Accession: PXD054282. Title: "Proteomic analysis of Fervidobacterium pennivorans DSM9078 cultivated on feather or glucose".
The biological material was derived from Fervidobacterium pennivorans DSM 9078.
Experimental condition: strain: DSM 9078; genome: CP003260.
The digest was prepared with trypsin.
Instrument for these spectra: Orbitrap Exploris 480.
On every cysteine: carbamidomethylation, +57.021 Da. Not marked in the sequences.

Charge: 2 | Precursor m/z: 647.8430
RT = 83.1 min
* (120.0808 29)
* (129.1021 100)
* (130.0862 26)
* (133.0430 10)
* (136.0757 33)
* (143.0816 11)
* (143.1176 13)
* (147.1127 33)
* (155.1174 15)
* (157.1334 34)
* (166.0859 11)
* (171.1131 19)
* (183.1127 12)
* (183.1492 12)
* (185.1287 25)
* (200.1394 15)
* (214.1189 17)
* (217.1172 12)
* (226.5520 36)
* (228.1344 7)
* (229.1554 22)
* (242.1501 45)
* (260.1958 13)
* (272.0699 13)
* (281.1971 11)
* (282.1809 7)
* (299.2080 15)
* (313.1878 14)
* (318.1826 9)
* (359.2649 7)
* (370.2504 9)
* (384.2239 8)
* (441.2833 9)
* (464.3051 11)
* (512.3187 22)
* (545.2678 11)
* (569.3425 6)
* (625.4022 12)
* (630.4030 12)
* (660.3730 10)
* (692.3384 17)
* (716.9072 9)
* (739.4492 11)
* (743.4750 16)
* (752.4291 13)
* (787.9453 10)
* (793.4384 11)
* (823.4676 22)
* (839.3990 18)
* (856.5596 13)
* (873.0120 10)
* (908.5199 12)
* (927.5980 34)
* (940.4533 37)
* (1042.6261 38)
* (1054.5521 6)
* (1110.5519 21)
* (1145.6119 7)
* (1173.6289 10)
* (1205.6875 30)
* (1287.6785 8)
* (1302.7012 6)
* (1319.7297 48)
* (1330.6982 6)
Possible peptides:
1) ALGLTFFSERPG (0.99)
PTMs: none | Theoretical neutral mass: 1293.6717 Da | Backbone bonds with an ion: 6 of 11 | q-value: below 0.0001 | Protein: Serine-pyruvate aminotransferase/archaeal aspartate aminotransferase (Ferpe_0342, H9UAE0) | Position in protein: 278-289 | Protein's organism: Fervidobacterium pennivorans | Measured neutral mass: 1293.671 Da | Cleavage: one end was not made by the enzyme
Explained peaks:
242.1501,b3
940.4533,y8
157.1334,a2
120.0808,immonium F
185.1287,b2
1110.5519,y10
839.3990,y7
692.3384,y6
545.2678,y5